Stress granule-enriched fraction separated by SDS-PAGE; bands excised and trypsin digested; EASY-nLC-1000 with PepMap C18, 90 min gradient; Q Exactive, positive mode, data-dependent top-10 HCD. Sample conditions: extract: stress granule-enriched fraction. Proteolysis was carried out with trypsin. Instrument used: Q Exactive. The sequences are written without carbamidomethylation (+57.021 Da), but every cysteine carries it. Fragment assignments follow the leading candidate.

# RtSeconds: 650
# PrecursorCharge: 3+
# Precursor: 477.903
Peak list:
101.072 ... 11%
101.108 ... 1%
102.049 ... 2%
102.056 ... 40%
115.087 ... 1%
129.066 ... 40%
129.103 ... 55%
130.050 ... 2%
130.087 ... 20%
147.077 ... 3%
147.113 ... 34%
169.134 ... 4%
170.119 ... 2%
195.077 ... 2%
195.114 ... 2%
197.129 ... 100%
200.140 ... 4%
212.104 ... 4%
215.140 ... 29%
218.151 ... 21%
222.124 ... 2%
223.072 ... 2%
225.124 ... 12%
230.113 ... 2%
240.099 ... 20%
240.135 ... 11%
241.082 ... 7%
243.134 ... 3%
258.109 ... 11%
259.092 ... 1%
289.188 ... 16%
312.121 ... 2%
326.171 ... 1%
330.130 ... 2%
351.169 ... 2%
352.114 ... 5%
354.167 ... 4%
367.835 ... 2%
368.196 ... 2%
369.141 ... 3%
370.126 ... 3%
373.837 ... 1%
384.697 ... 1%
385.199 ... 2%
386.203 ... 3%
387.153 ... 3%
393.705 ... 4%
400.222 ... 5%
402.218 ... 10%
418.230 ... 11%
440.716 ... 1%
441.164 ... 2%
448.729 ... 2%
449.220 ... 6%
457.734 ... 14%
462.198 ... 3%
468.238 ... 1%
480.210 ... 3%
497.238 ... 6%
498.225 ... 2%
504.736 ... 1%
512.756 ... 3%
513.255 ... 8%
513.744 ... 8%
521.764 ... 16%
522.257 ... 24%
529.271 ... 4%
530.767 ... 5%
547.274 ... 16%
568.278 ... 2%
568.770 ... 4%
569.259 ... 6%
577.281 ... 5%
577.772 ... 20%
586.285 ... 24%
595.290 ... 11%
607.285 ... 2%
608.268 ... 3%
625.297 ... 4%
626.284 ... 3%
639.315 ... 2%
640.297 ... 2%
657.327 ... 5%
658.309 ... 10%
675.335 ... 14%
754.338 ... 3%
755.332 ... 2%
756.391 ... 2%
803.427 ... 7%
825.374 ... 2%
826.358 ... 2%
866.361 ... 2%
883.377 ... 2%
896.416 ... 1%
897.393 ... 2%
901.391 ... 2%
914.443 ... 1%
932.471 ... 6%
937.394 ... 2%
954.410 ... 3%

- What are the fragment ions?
  * 129.103 = y1-H2O
* 102.056 = a1
* 147.113 = y1
* 215.140 = a2
* 586.285 = y10-H2O++
* 522.257 = y9-NH3++
* 218.151 = y2
* 130.087 = y1-NH3
* 240.099 = internal EQ-H2O
* 521.764 = y9-H2O++
* 289.188 = y3
* 547.274 = y5
* 675.335 = y6
* 457.734 = y8-H2O++
* 225.124 = b2-H2O
* 101.072 = imm(Q)
* 418.230 = y4
* 258.109 = internal EQ
* 595.290 = y10++
* 402.218 = y7++
* 658.309 = y6-NH3
* 803.427 = y7
* 241.082 = internal EE-H2O
* 932.471 = y8
* 400.222 = y4-H2O
* 530.767 = y9++
* 657.327 = y6-H2O
* 354.167 = b3-H2O
* 200.140 = y2-H2O
* 393.705 = y7-NH3++
* 369.141 = internal EQE-H2O
* 387.153 = internal EQE
* 243.134 = b2
* 386.203 = internal QEK
* 312.121 = internal EEA-H2O
* 368.196 = internal QEK-H2O
* 330.130 = internal EEA
* 230.113 = internal EQ-CO
* 101.108 = imm(K)
* 259.092 = internal EE

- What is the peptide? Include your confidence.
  {"EIEQEKQEEAAK": "confident, 99%"}

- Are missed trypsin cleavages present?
  1 left uncut: after K6.

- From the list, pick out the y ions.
  y1, y2, y3, y4, y5, y6, y7, y8, y9 and y10.

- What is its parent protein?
  Uncharacterized protein (MDCFG202_LOCUS12275, A0A8H3JZE1, Gibberella zeae), residues 310 to 321; number of other genes with the same peptide: 1.

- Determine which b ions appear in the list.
  b2.